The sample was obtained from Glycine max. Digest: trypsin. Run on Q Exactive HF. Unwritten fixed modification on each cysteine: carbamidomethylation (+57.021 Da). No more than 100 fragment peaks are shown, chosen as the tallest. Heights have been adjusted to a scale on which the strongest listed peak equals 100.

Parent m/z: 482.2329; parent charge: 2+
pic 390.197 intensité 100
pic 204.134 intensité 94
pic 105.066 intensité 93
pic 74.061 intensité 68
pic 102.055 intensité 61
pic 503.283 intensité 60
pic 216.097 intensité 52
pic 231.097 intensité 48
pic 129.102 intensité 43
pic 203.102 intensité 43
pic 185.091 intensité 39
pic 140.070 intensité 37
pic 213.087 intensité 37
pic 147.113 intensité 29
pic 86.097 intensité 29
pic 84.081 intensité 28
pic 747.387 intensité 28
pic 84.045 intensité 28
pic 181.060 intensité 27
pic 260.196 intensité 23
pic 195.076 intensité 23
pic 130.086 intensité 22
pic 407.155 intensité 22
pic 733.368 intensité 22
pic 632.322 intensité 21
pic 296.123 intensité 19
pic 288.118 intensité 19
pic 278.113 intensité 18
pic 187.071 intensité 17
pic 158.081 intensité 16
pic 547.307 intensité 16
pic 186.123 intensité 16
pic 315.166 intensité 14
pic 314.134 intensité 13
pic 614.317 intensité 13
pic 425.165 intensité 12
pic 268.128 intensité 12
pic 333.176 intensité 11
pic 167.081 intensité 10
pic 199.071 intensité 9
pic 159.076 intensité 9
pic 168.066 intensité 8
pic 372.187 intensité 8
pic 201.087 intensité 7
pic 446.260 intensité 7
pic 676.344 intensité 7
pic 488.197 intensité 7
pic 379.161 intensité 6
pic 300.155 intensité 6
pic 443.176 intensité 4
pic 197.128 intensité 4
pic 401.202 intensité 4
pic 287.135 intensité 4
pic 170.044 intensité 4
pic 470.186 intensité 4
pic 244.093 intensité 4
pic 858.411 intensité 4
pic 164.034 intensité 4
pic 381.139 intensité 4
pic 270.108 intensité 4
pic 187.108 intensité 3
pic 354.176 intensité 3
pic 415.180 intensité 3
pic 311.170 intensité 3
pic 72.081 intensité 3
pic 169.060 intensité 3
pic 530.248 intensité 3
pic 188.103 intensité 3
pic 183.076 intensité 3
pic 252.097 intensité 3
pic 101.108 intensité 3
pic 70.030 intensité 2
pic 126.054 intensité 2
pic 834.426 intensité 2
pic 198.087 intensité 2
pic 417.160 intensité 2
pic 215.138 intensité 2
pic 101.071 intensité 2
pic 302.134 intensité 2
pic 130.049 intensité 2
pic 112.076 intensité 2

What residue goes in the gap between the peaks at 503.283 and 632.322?
They sit 129.039 apart, and that matches glutamate (E) (residue mass 129.043).

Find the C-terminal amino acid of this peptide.
It is lysine (K).

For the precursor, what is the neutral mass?
962.451 Da, calculated as (m/z − 1.00728) × 2.

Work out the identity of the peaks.
| m/z | ion |
|---|---|
| 147.113 | y1 +K |
| 204.134 | y2 +G |
| 333.176 | y3 +E |
| 390.197 | y4 +G |
| 503.283 | y5 +I |
| 632.322 | y6 +E |
| 733.368 | y7 +T |
| 834.426 | y8 +T |
| 231.097 | b2 +ET |
| 129.102 | y1-H2O |
| 130.086 | y1-NH3 |
| 186.123 | y2-H2O |
| 187.108 | y2-NH3 |
| 315.166 | y3-H2O |
| 372.187 | y4-H2O |
| 614.317 | y6-H2O |
| 213.087 | b2-H2O |
| 314.134 | b3-H2O |
| 443.176 | b4-H2O |
| 102.055 | a1 |
| 203.102 | a2 |
| 159.076 | internal GE-CO |
| 169.060 | internal GE-H2O |
| 187.071 | internal GE |
| 244.093 | internal GEG |
| 300.155 | internal EIG |
| 401.202 | internal TEIG |
| 74.061 | Imm-T |
| 84.045 | Imm-E-H2O |
| 84.081 | Imm-K-NH3 |
| 86.097 | Imm-L/I |
| 101.108 | Imm-K |

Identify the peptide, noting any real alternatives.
{"ETTEIGEGK": "99%"}
Another precursor seems to contribute: SQAETGEIK (2+, m/z 481.74): b2 216.097, y2 260.196, b3 287.135, y4 446.260, y5 547.307, y7 747.387